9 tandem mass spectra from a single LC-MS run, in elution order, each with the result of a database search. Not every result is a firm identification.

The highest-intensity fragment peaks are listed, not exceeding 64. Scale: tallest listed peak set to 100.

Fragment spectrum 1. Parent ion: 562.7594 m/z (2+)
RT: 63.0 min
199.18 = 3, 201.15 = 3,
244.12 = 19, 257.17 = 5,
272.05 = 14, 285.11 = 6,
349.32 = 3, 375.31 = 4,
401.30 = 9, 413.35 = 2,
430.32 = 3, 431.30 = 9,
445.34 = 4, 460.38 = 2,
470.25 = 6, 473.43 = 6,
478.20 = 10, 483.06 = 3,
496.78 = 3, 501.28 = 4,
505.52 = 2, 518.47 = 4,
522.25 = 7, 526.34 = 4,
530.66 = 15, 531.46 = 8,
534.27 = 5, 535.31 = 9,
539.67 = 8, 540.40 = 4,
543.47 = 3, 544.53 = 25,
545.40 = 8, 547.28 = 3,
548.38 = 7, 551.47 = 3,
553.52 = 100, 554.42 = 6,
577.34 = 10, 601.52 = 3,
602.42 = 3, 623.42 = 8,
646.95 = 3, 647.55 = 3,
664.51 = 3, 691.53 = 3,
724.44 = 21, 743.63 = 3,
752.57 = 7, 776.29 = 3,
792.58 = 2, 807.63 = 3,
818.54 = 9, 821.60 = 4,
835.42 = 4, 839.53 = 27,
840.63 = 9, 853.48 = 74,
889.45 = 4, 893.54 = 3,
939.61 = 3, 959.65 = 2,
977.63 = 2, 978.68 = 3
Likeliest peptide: (+57.02)-DVEFVEDSK
Conf.: uncertain, 55%
Alternatives: D(+57.02)VEFVEDSK [outside chance, 10%]
Marked peaks under the best match: 349.32 y3, 478.20 y4, 577.34 y5, 724.44 y6, 853.48 y7, 272.05 b2, 401.30 b3, 548.38 b4, 647.55 b5, 776.29 b6, 978.68 b8, 460.38 y4-18, 835.42 y7-18, 244.12 a2, 553.52 precursor-18^2+

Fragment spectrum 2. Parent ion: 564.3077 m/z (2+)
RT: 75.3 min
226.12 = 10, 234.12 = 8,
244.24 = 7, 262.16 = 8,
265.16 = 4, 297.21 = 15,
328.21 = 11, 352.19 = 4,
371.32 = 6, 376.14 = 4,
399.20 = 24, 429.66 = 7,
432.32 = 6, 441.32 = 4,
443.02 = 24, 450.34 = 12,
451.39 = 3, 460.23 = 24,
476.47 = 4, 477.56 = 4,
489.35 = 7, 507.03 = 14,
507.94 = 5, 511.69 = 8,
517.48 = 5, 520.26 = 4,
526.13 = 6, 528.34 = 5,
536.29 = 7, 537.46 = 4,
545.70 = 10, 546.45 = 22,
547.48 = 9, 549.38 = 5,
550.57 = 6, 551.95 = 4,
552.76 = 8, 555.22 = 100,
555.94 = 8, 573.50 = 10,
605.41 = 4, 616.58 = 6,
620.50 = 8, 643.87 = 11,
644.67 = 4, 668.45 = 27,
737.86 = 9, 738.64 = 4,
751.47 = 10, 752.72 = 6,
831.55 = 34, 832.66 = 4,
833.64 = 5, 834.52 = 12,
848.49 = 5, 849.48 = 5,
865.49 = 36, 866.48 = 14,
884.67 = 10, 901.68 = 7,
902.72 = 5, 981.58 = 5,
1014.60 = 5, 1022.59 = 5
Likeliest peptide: (+26.02)-AGAAYLPVDPK
Conf.: probable, 85%
Alternatives: -
Calculated monoisotopic mass: 1126.6023 Da
Explained intensity: 25%
Cleavages seen: 6 of 10
Protein's organism: Bacillus subtilis
Marked peaks: 244.24 y2, 668.45 y6, 831.55 y7, 226.12 b3, 297.21 b4, 460.23 b5, 573.50 b6, 981.58 b10, 441.32 y4-17, 507.03 y10-18^2+, 751.47 b8-18, 432.32 a5, 832.66 y7 iso1

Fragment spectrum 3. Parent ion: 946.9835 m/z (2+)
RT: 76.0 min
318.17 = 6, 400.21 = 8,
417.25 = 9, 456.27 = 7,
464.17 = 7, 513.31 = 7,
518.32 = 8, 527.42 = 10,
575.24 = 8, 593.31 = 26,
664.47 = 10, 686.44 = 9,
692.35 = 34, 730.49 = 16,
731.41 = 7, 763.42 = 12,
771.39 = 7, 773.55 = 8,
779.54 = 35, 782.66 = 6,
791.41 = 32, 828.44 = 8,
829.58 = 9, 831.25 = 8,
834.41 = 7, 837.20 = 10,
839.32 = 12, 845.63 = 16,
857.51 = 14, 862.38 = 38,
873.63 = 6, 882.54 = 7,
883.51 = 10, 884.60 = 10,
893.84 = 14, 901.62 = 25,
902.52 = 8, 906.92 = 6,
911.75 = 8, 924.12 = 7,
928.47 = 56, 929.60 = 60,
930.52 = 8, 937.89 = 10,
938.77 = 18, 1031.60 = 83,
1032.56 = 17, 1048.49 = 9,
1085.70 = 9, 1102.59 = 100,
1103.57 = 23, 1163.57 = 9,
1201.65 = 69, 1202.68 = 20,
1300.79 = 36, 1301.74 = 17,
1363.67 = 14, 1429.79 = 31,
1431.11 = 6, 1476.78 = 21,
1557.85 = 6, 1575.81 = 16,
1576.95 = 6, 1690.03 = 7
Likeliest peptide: (+57.02)-YDKEVVAGEDSLIVNGK
Conf.: favoured, 70%
Alternatives: -
Marked peaks: 417.25 y4, 730.49 y7, 1031.60 y10, 1102.59 y11, 1201.65 y12, 1300.79 y13, 1429.79 y14, 779.54 y15^2+, 837.20 y16^2+, 464.17 b3, 593.31 b4, 692.35 b5, 791.41 b6, 862.38 b7, 1048.49 b9, 1163.57 b10, 1363.67 b12, 1476.78 b13, 1575.81 b14, 1690.03 b15, 400.21 y4-17, 513.31 y5-17, 575.24 b4-18, 773.55 b6-18, 763.42 a6, 834.41 a7, 845.63 y8 or b15^2+, 937.89 precursor-18^2+, 938.77 precursor-17^2+, 731.41 y7 iso1, 1032.56 y10 iso1, 1103.57 y11 iso1, 1202.68 y12 iso1, 1301.74 y13 iso1, 1576.95 b14 iso1

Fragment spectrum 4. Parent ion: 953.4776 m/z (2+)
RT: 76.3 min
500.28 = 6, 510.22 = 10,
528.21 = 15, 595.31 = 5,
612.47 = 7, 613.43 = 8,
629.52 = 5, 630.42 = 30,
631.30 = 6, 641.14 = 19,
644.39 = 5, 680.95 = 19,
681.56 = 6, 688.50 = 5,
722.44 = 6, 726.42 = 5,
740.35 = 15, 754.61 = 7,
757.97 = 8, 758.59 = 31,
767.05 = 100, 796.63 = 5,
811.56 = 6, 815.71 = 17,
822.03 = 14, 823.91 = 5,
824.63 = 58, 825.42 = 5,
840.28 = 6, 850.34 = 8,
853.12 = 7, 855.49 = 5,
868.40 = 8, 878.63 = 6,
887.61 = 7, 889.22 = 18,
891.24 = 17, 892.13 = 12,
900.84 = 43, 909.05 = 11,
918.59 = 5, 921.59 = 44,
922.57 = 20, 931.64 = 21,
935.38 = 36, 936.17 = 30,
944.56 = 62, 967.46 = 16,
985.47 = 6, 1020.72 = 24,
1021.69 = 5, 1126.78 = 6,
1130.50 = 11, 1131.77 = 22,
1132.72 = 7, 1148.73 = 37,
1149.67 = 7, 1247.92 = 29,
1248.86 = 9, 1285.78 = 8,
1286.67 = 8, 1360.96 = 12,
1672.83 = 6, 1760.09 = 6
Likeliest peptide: EEN(+0.98)GDIVQVYKPIGESK
Conf.: secure, 98%
Alternatives: -
Calculated monoisotopic mass: 1904.9367 Da
Explained intensity: 63%
Cleavages seen: 11 of 16
Protein's organism: Bacillus subtilis
Marked peaks: 630.42 y6, 758.59 y7, 921.59 y8, 1020.72 y9, 1148.73 y10, 1247.92 y11, 1360.96 y12, 680.95 y12^2+, 767.05 y14^2+, 824.63 y15^2+, 889.22 y16^2+, 985.47 b9, 1672.83 b15, 612.47 y6-18, 613.43 y6-17, 1131.77 y10-17, 815.71 y15-18^2+, 528.21 b5-18, 740.35 b7-18, 868.40 b8-18, 967.46 b9-18, 1130.50 b10-18, 944.56 precursor-18^2+, 922.57 y8 iso1, 1021.69 y9 iso1, 1132.72 y10-17 iso1, 1149.67 y10 iso1, 1248.86 y11 iso1

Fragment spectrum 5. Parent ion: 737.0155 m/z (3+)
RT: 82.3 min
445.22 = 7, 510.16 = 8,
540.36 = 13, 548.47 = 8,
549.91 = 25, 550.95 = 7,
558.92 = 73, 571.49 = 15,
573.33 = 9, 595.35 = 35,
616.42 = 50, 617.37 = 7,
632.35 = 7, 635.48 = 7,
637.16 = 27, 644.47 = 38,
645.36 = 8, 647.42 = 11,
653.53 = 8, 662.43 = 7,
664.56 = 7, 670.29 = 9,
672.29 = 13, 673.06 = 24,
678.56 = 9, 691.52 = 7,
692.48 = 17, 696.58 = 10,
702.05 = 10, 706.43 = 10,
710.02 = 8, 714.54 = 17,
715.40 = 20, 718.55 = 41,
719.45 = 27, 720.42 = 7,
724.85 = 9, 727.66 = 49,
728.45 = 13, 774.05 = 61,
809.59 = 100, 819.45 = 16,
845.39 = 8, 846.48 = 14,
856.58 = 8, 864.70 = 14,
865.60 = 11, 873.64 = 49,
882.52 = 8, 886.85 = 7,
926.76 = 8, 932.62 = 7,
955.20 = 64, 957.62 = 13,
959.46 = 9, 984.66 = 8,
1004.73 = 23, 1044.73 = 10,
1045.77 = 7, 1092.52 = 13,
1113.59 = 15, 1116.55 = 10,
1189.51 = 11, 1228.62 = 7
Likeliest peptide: EAVYQAAMLDPHTSAELSM(+15.99)K isolated at M+1
Conf.: secure, 98%
Alternatives: -
Calculated monoisotopic mass: 2207.0239 Da
Explained intensity: 54%
Cleavages seen: 11 of 19
Protein's organism: Bacillus subtilis
Marked peaks: 882.52 y8, 1116.55 y10, 558.92 y10^2+, 616.42 y11^2+, 673.06 y12^2+, 774.05 y14^2+, 809.59 y15^2+, 873.64 y16^2+, 955.20 y17^2+, 637.16 y17^3+, 1004.73 y18^2+, 670.29 y18^3+, 662.43 b6, 1092.52 b10, 1189.51 b11, 595.35 b11^2+, 714.54 b13^2+, 445.22 b4-18, 573.33 b5-18, 715.40 b7-18, 846.48 b8-18, 959.46 b9-18

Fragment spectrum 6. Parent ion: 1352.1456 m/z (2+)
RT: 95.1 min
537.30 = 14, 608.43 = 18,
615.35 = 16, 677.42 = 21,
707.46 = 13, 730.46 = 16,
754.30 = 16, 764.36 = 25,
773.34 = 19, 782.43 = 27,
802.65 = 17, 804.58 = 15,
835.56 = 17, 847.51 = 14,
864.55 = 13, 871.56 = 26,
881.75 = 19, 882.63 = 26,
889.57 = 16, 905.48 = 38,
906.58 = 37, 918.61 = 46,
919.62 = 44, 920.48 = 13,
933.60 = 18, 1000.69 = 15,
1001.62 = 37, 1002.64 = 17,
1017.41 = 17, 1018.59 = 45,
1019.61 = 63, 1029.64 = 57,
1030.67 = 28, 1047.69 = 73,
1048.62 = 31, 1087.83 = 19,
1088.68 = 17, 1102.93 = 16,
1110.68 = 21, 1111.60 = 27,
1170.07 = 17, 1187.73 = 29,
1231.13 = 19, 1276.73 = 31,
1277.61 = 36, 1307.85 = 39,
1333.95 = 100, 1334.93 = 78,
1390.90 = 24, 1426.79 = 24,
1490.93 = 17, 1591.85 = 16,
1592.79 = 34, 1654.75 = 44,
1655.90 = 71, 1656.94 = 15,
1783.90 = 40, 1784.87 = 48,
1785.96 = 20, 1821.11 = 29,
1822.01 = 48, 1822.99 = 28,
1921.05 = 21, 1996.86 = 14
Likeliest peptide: IETGMIHVNDTTINDEPN(+0.98)VAFGGEK isolated at M+1
Conf.: uncertain, 40%
Alternatives: IETGMIHVNDTTINDEPNVAFGGEK isolated at M+2 [outside chance, 20%]; IETGMIHVN(+0.98)DTTINDEPNVAFGGEK isolated at M+1 [outside chance, 20%]
Protein's organism: Bacillus subtilis
Marked peaks under the best match: 537.30 y5, 608.43 y6, 707.46 y7, 1277.61 y12, 1390.90 y13, 1592.79 y15, 1822.01 y17, 1921.05 y18, 1029.64 y19^2+, 782.43 b7, 881.75 b8, 1110.68 b10, 1654.75 b15, 1783.90 b16, 804.58 y8-18, 764.36 b7-18, 1784.87 b16 iso1, 1822.99 y17 iso1

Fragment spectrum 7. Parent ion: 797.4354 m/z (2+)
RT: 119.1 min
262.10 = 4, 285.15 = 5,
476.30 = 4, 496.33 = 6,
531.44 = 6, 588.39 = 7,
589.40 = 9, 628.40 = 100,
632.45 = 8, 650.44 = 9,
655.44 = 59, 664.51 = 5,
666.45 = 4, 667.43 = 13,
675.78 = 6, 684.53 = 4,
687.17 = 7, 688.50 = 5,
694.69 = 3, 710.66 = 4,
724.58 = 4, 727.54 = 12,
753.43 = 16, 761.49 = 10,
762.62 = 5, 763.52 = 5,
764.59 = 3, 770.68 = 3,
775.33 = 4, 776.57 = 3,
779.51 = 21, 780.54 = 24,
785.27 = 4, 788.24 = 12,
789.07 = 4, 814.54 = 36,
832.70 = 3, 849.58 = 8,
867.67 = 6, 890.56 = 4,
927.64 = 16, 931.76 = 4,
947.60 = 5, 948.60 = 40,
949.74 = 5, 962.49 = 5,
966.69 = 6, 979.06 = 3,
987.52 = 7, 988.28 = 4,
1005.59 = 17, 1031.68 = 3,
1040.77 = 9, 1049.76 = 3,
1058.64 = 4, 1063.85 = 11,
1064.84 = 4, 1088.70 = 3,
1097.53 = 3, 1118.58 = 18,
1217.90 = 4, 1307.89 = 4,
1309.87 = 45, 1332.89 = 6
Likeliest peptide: (+57.02)-LNPGDLISVPENIR
Conf.: favoured, 65%
Alternatives: -
Marked peaks: 531.44 y4, 628.40 y5, 727.54 y6, 814.54 y7, 927.64 y8, 1040.77 y9, 1309.87 y12, 655.44 y12^2+, 285.15 b2, 667.43 b6, 780.54 b7, 867.67 b8, 966.69 b9, 1063.85 b10, 650.44 b6-17, 763.52 b7-17, 849.58 b8-18, 948.60 b9-18, 788.24 precursor-18^2+, 764.59 b7-17 iso1, 1064.84 b10 iso1

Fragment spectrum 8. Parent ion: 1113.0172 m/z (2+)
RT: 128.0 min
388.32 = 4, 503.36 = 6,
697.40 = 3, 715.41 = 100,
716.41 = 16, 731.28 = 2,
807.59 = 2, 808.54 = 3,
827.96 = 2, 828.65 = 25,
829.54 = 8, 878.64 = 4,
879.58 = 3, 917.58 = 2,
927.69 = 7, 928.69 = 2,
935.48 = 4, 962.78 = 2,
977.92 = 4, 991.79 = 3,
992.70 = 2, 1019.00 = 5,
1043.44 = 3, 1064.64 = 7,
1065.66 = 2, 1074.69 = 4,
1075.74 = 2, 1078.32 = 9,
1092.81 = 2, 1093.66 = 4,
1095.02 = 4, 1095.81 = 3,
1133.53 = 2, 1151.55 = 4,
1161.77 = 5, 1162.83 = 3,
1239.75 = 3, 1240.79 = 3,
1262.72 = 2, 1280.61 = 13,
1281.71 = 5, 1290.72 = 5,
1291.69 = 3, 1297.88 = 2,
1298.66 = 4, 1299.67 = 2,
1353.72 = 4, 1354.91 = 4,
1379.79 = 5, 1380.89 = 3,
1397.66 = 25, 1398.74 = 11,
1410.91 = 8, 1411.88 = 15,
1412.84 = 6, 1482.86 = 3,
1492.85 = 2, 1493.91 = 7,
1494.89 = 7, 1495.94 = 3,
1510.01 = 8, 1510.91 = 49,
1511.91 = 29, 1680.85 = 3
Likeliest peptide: (+57.02)-TLSNEEGFESFVIPDDVGGR
Conf.: favoured, 65%
Alternatives: TLSNEE(+57.02)GFESFVIPDDVGGR [outside chance, 5%]
Marked peaks under the best match: 388.32 y4, 503.36 y5, 715.41 y7, 828.65 y8, 927.69 y9, 1074.69 y10, 1161.77 y11, 1290.72 y12, 1494.89 y14, 731.28 b6, 935.48 b8, 1064.64 b9, 1151.55 b10, 1298.66 b11, 1397.66 b12, 1510.91 b13, 697.40 y7-18, 917.58 b8-18, 1133.53 b10-18, 1280.61 b11-18, 1379.79 b12-18, 1492.85 b13-18, 1493.91 b13-17, 1482.86 a13, 716.41 y7 iso1, 829.54 y8 iso1, 928.69 y9 iso1, 1065.66 b9 iso1, 1075.74 y10 iso1, 1162.83 y11 iso1, 1291.69 y12 iso1, 1299.67 b11 iso1, 1398.74 b12 iso1, 1495.94 y14 iso1, 1511.91 b13 iso1

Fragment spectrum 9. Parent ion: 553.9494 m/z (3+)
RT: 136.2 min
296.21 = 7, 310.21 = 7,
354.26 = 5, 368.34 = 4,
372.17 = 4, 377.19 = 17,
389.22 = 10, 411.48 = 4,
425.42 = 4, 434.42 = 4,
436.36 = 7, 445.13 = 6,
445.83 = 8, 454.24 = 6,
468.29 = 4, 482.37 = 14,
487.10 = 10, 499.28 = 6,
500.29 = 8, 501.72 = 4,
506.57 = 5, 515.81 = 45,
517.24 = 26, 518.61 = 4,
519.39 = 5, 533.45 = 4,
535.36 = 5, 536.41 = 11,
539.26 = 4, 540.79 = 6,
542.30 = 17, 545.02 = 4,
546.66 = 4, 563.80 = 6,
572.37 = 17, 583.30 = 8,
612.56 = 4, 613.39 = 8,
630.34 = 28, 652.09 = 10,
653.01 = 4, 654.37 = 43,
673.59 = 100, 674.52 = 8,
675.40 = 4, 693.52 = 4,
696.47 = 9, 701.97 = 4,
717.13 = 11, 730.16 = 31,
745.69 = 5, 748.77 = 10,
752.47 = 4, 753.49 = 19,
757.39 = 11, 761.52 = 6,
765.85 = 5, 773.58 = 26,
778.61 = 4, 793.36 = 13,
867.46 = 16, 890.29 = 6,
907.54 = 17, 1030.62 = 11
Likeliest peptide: (+26.02)-IATVGDAVNYIQNQQ
Conf.: favoured, 75%
Alternatives: -
Marked peaks: 389.22 y3, 517.24 y4, 630.34 y5, 793.36 y6, 907.54 y7, 468.29 b5, 583.30 b6, 654.37 b7, 753.49 b8, 377.19 b8^2+, 867.46 b9, 1030.62 b10, 515.81 b10^2+, 572.37 b11^2+, 693.52 b13^2+, 757.39 b14^2+, 372.17 y3-17, 499.28 y4-18

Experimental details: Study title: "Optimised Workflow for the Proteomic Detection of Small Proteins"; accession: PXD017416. The sample under study is from Bacillus subtilis subsp. subtilis str. 168. Sample details: strain: 168 trp+; material: cells; extract: trypsin digest; method: LTQ Orbitrap Elite, CID. Digestion: trypsin. Peptide fragmentation: CID. Fragment m/z values are accurate only to about 0.5.